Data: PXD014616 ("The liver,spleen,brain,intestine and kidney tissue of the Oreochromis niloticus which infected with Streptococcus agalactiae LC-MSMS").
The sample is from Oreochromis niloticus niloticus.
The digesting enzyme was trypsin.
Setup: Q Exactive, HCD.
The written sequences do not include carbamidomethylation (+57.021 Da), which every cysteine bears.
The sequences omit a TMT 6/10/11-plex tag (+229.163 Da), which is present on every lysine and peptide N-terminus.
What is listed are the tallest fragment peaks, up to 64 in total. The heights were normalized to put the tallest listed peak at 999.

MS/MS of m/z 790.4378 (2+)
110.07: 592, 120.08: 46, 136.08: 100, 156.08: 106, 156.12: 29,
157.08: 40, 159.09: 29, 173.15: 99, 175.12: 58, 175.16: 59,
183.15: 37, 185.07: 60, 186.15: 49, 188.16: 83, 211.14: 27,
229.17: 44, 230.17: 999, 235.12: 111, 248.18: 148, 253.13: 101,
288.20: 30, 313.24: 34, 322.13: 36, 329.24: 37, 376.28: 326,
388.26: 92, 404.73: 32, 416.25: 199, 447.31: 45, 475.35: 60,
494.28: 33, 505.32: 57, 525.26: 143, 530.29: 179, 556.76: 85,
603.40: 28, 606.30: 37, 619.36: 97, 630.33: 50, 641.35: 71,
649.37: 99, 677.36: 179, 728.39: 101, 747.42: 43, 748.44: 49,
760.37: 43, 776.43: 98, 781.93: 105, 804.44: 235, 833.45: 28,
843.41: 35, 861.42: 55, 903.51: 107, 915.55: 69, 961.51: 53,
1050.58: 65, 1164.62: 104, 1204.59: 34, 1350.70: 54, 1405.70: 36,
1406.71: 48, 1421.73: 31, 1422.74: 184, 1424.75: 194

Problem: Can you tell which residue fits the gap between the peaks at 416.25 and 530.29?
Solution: Observed difference: 114.04. Matching residue: asparagine (N). Residue mass: 114.04.

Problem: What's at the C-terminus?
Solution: K (lysine).

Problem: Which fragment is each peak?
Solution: 376.28 (y1); 505.32 (y2); 619.36 (y3); 747.42 (y4); 804.44 (y5); 903.51 (y6); 1050.58 (y7); 1164.62 (y8); 416.25 (b1); 530.29 (b2); 677.36 (b3); 776.43 (b4); 833.45 (b5); 961.51 (b6); 1204.59 (b8); 388.26 (a1); 649.37 (a3); 748.44 (a4); 781.93 (parent-NH3^2); 120.08 (immonium F); 159.09 (immonium W); 230.17 (tag ion)

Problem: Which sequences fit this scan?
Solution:
#1 WNFVGQNEK (prob. 99%)

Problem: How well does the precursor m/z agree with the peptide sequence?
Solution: By calculation the m/z is 790.4353, which means an error of +3.2 ppm.